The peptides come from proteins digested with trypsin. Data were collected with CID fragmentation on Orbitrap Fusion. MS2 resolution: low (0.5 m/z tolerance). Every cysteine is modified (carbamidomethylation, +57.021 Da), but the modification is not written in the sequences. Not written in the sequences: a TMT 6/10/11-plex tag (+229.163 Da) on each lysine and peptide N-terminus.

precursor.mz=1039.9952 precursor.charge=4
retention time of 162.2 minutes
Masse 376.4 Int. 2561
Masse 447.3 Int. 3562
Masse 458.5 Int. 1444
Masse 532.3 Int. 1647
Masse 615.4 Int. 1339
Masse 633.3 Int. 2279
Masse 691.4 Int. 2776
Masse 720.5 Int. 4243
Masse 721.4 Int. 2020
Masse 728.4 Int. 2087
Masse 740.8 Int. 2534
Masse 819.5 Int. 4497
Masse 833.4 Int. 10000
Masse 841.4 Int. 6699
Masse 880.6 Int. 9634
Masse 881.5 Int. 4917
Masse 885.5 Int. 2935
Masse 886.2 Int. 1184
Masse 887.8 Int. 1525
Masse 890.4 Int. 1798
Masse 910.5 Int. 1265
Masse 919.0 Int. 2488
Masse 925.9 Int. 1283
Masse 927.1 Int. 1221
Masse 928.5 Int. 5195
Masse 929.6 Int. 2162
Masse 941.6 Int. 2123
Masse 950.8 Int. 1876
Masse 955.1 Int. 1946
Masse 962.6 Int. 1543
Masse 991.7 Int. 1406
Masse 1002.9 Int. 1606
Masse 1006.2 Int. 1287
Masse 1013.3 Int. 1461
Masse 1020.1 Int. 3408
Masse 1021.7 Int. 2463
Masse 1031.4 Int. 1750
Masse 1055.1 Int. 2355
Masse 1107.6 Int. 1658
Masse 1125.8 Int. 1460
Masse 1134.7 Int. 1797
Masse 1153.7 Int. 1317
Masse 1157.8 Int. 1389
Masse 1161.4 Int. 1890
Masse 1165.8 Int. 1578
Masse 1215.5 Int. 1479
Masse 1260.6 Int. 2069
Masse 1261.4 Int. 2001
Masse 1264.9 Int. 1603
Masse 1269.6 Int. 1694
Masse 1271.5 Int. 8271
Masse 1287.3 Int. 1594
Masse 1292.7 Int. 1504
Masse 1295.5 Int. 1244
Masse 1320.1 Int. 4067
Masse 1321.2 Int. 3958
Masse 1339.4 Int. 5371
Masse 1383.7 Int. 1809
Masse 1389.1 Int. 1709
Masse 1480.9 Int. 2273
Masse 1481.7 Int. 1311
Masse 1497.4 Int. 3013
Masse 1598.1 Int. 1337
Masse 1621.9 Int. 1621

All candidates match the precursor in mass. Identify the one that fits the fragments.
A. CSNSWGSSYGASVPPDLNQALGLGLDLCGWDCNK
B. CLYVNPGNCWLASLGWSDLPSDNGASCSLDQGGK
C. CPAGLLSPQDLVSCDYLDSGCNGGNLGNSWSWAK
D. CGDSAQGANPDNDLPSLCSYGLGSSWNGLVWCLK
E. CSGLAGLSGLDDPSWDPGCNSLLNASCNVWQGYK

C: CPAGLLSPQDLVSCDYLDSGCNGGNLGNSWSWAK.

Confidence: very high
Labelled peaks:
376.4: y1
447.3: y2
615.4: b4 or y3-H2O
633.3: y3
720.5: y4
721.4: y4 isotope
728.4: b5
841.4: b6
890.4: y14^2
910.5: b7-H2O
919.0: y15^2
928.5: b7
929.6: b7 isotope
962.6: y16^2
1020.1: y17^2
1107.6: y7
1153.7: b9
1215.5: y20^2
1260.6: b21-H2O^2 or y9-NH3
1269.6: b21^2
1295.5: y21^2
1339.4: y22^2
1383.7: b24^2
1389.1: y23^2
1480.9: b12
1481.7: b12 isotope
1497.4: b26^2